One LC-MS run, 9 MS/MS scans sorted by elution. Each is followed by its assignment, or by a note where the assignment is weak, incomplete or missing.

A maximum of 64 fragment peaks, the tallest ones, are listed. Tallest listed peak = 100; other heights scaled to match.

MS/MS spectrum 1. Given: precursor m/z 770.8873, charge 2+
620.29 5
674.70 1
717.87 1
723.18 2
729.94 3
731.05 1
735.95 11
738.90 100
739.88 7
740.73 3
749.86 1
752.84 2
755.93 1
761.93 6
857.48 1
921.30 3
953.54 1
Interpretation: (+229.16)-GSMDNISSM(+15.99)VVR
Posterior probability: 0.60
Lower-ranked matches: another sequence or form, 0.40
Observed mass: 1539.760 Da
Fragment ions: [(620.29, "b4"), (761.93, "p-H2O 2+"), (921.30, "y8")]

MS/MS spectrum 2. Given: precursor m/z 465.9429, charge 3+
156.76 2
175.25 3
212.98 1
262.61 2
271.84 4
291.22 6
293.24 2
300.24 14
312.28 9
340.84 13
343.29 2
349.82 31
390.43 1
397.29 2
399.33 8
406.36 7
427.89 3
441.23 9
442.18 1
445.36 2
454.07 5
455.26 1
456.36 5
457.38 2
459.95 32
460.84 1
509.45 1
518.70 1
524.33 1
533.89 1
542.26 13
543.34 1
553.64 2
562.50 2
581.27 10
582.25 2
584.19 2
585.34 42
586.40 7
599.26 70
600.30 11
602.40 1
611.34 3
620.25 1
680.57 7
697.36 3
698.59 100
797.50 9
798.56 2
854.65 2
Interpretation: (+229.16)-LIEIVGTEHR
Posterior probability: 0.99
Lower-ranked matches: n/a
Chemical formula: C59[13C]4H107N16[15N]O18 | From protein: Uridylate kinase (PAPYR_3093, A0ABQ8UTF8) | Protein's organism: Paratrimastix pyriformis | Observed mass: 1394.807 Da
Fragment ions: [(175.25, "y1"), (271.84, "y4 2+"), (291.22, "y5-H2O 2+"), (300.24, "y5 2+"), (312.28, "y2"), (340.84, "y6-H2O 2+"), (343.29, "b1"), (349.82, "y6 2+"), (397.29, "y7-H2O 2+"), (399.33, "b5 2+"), (406.36, "y7 2+"), (427.89, "b6 2+"), (441.23, "y3"), (442.18, "y3 13C"), (456.36, "b2"), (457.38, "b2 13C"), (459.95, "p-H2O 3+"), (542.26, "y4"), (543.34, "y4 13C"), (581.27, "y5-H2O"), (582.25, "y5-H2O 13C"), (585.34, "b3"), (586.40, "b3 13C"), (599.26, "y5"), (600.30, "y5 13C"), (611.34, "b9 2+"), (680.57, "b4-H2O"), (698.59, "b4 or y6"), (797.50, "b5"), (798.56, "b5 13C"), (854.65, "b6")]

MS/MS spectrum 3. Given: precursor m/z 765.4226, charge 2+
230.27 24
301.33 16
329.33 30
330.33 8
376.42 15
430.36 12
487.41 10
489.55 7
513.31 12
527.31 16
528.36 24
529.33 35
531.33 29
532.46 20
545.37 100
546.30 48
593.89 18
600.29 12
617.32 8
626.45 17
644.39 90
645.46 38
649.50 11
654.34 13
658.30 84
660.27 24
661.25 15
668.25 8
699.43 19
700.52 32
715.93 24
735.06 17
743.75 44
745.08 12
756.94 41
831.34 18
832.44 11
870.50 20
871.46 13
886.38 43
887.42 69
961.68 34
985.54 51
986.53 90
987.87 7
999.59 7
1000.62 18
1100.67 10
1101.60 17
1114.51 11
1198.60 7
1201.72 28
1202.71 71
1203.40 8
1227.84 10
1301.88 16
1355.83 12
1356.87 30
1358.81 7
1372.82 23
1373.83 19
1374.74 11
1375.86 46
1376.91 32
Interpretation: (+229.16)-VTTLPEDQLER
Posterior probability: 0.99
Lower-ranked matches: n/a
Chemical formula: C63[13C]4H113N16[15N]O23 | From protein: Nuclear export mediator factor NEMF (PAPYR_11165, A0ABQ8U9C9) | Protein's organism: Paratrimastix pyriformis | Observed mass: 1528.831 Da
Fragment ions: [(301.33, "a1"), (329.33, "b1"), (430.36, "b2"), (513.31, "b3-H2O"), (527.31, "y4-H2O"), (528.36, "y4-NH3"), (531.33, "b3"), (545.37, "y4"), (546.30, "y4 13C"), (626.45, "b4-H2O"), (644.39, "b4"), (645.46, "b4 13C"), (660.27, "y5"), (870.50, "b6"), (871.46, "b6 13C"), (886.38, "y7"), (985.54, "b7"), (999.59, "y8"), (1100.67, "y9"), (1198.60, "a9"), (1201.72, "y10"), (1355.83, "b10")]

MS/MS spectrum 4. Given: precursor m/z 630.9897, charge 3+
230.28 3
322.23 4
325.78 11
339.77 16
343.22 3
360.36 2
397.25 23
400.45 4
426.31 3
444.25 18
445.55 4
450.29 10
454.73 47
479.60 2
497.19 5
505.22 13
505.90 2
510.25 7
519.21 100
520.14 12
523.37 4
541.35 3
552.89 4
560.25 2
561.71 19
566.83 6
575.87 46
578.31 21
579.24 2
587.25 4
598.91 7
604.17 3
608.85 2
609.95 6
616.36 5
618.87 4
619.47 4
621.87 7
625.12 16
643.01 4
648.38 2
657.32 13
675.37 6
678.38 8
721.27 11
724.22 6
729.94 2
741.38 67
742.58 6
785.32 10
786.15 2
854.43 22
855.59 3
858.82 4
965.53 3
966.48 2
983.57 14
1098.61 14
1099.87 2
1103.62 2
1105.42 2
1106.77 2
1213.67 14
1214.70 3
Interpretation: (+229.16)-LTPHDDEIYQQFR
Posterior probability: 0.99
Lower-ranked matches: n/a
Chemical formula: C82[13C]4H128N21[15N]O26 | From protein: Polysaccharide biosynthesis domain-containing protein (PAPYR_4281, A0ABQ8UM80) | Protein's organism: Paratrimastix pyriformis | Observed mass: 1889.947 Da
Fragment ions: [(322.23, "y2"), (339.77, "b4 2+"), (343.22, "b1"), (397.25, "b5 2+"), (426.31, "b2-H2O"), (444.25, "b2"), (450.29, "y3"), (454.73, "b6 2+"), (519.21, "b7 2+"), (523.37, "b3-H2O"), (541.35, "b3"), (566.83, "b8-H2O 2+"), (575.87, "b8 2+"), (578.31, "y4"), (579.24, "y4 13C"), (625.12, "p-H2O 3+"), (648.38, "b9-H2O 2+"), (657.32, "b9 2+"), (678.38, "b4"), (721.27, "b10 2+"), (741.38, "y5"), (742.58, "y5 13C"), (785.32, "b11 2+"), (854.43, "y6"), (855.59, "y6 13C"), (965.53, "y7-H2O"), (966.48, "y7-H2O 13C"), (983.57, "y7"), (1098.61, "y8"), (1213.67, "y9"), (1214.70, "y9 13C")]

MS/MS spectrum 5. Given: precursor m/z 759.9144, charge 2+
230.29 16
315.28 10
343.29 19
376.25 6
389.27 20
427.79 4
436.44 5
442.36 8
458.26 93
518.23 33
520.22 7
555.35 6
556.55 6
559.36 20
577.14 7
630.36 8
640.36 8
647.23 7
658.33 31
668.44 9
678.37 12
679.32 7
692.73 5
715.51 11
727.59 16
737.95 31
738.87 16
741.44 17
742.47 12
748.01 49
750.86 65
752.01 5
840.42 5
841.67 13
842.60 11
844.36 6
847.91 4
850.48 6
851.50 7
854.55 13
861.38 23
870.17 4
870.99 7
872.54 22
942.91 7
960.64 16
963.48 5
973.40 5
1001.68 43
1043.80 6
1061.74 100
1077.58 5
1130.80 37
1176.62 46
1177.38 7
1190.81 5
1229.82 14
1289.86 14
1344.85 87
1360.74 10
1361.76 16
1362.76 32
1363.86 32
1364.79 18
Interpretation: (+229.16)-IDTVTLEEVDR
Posterior probability: 0.99
Lower-ranked matches: n/a
Chemical formula: C62[13C]4H112N15[15N]O24 | From protein: Developmentally-regulated GTP-binding protein 2 (PAPYR_3672, A0ABQ8UM67) | Protein's organism: Paratrimastix pyriformis | Observed mass: 1517.814 Da
Fragment ions: [(315.28, "a1"), (343.29, "b1"), (389.27, "y3"), (458.26, "b2"), (518.23, "y4"), (559.36, "b3"), (630.36, "a4 or y5-NH3"), (640.36, "b4-H2O"), (647.23, "y5"), (658.33, "b4"), (741.44, "b5-H2O"), (750.86, "p-H2O 2+"), (844.36, "y7-NH3"), (854.55, "b6-H2O"), (861.38, "y7"), (872.54, "b6"), (960.64, "y8"), (1001.68, "b7"), (1061.74, "y9"), (1130.80, "b8"), (1176.62, "y10"), (1229.82, "b9"), (1344.85, "b10")]

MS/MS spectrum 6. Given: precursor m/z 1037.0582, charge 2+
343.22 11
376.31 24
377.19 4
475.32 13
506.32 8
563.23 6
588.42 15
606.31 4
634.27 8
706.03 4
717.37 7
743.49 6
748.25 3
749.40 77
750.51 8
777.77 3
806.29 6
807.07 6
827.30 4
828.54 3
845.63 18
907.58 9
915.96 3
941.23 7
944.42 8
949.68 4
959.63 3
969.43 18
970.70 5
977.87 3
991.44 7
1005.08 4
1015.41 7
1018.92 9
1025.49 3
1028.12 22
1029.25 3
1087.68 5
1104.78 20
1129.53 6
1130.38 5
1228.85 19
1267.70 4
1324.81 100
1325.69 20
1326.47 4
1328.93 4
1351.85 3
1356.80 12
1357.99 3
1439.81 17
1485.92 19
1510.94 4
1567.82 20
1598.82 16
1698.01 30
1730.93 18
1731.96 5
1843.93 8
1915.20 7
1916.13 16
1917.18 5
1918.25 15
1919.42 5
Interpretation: (+229.16)-LYGADGYC(+57.02)VQELVK(+229.16)
Posterior probability: 0.99
Lower-ranked matches: n/a
Chemical formula: C88[13C]8H151N19[15N]2O27S | From protein: Clusterin-associated protein 1 (PAPYR_6152, A0ABQ8UN78) | Protein's organism: Paratrimastix pyriformis | Observed mass: 2072.102 Da
Fragment ions: [(343.22, "b1"), (376.31, "y1"), (377.19, "y1 13C"), (475.32, "y2"), (506.32, "b2"), (563.23, "b3"), (588.42, "y3"), (606.31, "a4"), (634.27, "b4 or y8 2+"), (717.37, "y4"), (749.40, "b5"), (750.51, "b5 13C"), (806.29, "b6"), (845.63, "y5"), (944.42, "y6"), (969.43, "b7"), (1028.12, "p-H2O 2+"), (1087.68, "y7-NH3"), (1104.78, "y7"), (1129.53, "b8"), (1130.38, "b8 13C"), (1228.85, "b9"), (1267.70, "y8"), (1324.81, "y9"), (1325.69, "y9 13C"), (1356.80, "b10"), (1357.99, "b10 13C"), (1439.81, "y10"), (1485.92, "b11"), (1510.94, "y11"), (1567.82, "y12"), (1598.82, "b12"), (1698.01, "b13"), (1730.93, "y13"), (1731.96, "y13 13C")]

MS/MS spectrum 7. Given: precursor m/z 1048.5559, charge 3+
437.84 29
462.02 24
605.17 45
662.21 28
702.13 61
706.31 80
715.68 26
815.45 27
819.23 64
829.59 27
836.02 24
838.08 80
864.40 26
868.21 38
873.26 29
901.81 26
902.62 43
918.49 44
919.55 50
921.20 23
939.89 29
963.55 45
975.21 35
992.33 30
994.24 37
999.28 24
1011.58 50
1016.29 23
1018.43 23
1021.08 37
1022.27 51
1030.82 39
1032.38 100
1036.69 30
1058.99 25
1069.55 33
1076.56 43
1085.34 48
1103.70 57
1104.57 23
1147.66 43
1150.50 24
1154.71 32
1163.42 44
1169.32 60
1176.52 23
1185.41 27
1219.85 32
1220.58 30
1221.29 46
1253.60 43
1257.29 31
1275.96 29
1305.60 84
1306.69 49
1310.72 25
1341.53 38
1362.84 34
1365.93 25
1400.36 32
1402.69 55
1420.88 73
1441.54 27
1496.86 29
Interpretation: (+229.16)-TFIADSVIADSAPSASAYATGVITNDK(+229.16)
Posterior probability: 0.90
Lower-ranked matches: n/a
Chemical formula: C133[13C]8H225N31[15N]2O47 | From protein: alkaline phosphatase (PAPYR_6924, A0ABQ8UGM5) | Protein's organism: Paratrimastix pyriformis | Observed mass: 3142.646 Da
Fragment ions: [(605.17, "y3"), (662.21, "b4"), (706.31, "y4"), (819.23, "y5"), (829.59, "b15-H2O 2+"), (864.40, "b6"), (918.49, "y6"), (963.55, "b7"), (999.28, "y18 2+ or b18 2+"), (1076.56, "y8 or b8"), (1085.34, "b20 2+"), (1147.66, "y9 or b9"), (1163.42, "b22 2+"), (1219.85, "b23 2+"), (1310.72, "y10"), (1420.88, "b12")]

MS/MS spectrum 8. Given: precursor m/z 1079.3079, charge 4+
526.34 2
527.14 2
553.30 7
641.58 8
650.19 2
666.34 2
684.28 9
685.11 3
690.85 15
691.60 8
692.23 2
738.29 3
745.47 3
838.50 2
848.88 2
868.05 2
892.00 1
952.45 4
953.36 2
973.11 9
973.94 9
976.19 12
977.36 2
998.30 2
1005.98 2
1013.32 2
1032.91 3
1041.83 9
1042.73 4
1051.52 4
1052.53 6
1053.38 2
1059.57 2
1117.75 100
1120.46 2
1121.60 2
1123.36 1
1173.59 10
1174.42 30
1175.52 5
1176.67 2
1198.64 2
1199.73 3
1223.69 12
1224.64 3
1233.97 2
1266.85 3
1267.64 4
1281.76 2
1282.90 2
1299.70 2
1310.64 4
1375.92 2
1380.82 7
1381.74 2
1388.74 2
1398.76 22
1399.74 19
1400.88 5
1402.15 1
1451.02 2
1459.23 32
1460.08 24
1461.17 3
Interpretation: (+229.16)-EYTDVDVFTVPAESSVLPPGVTLNTEHQDLITPVM(+15.99)VR
Posterior probability: 0.90
Lower-ranked matches: n/a
Chemical formula: C189[13C]4H306N45[15N]O63S | From protein: Coiled-coil domain-containing protein 47 (PAPYR_8039, A0ABQ8UEV3) | Protein's organism: Paratrimastix pyriformis | Observed mass: 4313.202 Da
Fragment ions: [(738.29, "b4"), (952.45, "b6"), (953.36, "b6 13C"), (973.11, "y27 3+"), (1041.83, "b17 2+ or y9-H2O"), (1051.52, "b7"), (1173.59, "y21 2+"), (1266.85, "y23 2+"), (1398.76, "b10"), (1399.74, "b10 13C"), (1459.23, "y27 2+")]

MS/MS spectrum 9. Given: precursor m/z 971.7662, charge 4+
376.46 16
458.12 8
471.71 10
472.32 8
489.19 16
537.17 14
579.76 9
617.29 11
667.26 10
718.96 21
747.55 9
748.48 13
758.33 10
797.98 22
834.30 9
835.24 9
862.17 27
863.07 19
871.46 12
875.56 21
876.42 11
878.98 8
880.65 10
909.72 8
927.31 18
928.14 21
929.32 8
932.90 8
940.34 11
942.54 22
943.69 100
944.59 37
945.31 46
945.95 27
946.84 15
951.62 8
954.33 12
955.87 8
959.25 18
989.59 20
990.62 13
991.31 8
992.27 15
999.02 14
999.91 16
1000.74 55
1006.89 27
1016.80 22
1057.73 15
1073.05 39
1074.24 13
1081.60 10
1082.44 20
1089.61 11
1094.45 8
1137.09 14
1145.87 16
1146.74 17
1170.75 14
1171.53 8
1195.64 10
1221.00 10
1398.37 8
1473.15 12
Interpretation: (+229.16)-C(+57.02)LC(+57.02)VITLQDYVQYPLDQFQLNTPDLQLK(+229.16)
Posterior probability: 0.90
Lower-ranked matches: n/a
Chemical formula: C170[13C]8H281N39[15N]2O51S2 | From protein: Ankyrin repeat protein (PAPYR_1403, A0ABQ8UXB8) | Protein's organism: Paratrimastix pyriformis | Observed mass: 3883.036 Da
Fragment ions: [(376.46, "y1"), (489.19, "y2"), (617.29, "y3"), (875.56, "b5"), (876.42, "b5 13C"), (942.54, "y6"), (943.69, "b13 2+"), (951.62, "y14 2+"), (991.31, "y15-H2O 2+"), (992.27, "b14 2+"), (1073.05, "y16-H2O 2+ or y16-NH3 2+"), (1081.60, "y16 2+"), (1089.61, "b7"), (1145.87, "y17 2+"), (1195.64, "y18 2+"), (1398.37, "y21 2+")]

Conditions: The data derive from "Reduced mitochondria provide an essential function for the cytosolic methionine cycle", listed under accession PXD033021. The analysed material came from Paratrimastix pyriformis. Experimental condition: material: cells; tmt channels: differential centrifugation subcellular fractions (LOPIT). Digestion protease: trypsin. Recorded with CID fragmentation (instrument: Orbitrap Fusion). Fragment masses are of low resolution, good to about 0.5 m/z.